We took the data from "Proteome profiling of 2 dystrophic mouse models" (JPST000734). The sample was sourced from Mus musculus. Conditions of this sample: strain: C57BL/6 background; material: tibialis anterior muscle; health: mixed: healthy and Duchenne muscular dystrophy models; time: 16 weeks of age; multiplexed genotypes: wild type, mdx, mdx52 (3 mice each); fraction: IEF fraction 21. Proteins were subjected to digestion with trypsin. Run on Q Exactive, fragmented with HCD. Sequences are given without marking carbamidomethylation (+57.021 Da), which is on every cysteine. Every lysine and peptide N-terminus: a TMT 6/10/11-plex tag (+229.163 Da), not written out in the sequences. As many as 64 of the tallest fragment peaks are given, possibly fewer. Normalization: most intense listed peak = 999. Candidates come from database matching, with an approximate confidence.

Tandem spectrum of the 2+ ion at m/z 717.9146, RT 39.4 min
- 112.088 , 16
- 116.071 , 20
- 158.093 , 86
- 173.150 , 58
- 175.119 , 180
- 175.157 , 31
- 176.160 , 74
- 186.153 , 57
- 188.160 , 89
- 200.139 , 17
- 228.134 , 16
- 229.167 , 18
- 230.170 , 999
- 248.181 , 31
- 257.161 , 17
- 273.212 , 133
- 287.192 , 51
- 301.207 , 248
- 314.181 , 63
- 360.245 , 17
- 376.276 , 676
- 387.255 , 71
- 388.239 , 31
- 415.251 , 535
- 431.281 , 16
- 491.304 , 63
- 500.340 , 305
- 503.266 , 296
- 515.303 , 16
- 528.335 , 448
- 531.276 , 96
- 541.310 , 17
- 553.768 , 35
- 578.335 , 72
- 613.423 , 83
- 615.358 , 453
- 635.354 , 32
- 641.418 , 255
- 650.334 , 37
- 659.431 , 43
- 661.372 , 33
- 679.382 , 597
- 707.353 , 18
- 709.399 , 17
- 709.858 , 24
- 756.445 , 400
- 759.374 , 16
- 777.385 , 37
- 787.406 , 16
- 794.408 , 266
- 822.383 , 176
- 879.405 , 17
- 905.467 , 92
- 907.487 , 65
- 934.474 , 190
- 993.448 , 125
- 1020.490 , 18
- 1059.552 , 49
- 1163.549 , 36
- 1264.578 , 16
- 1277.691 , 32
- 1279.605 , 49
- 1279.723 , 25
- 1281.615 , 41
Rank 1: QVALDTSDK
How sure: firm, 99%
Modified residues: only the fixed ones
Chemical formula: C56[13C]8H109N13[15N]2O21
Intensity explained: 54%
From protein: Mitogen-activated protein kinase kinase kinase 19 (Map3k19, E9Q3S4)
Residues: 1073-1081
Protein's organism: Mus musculus
Residues the ladder does not order: Q1-A3
Annotation: 230.170 whole tag; 376.276 y1+; 679.382 y4+; 528.335 b3+; 756.445 b5+; 500.340 a3+; 794.408 y5+; 641.418 b4+; 613.423 a4+; 578.335 y3+; 907.487 y6+; 491.304 y2+; 1059.552 b8+; 777.385 y5-NH3+; 661.372 y4-H2O+; 709.399 parent-NH3++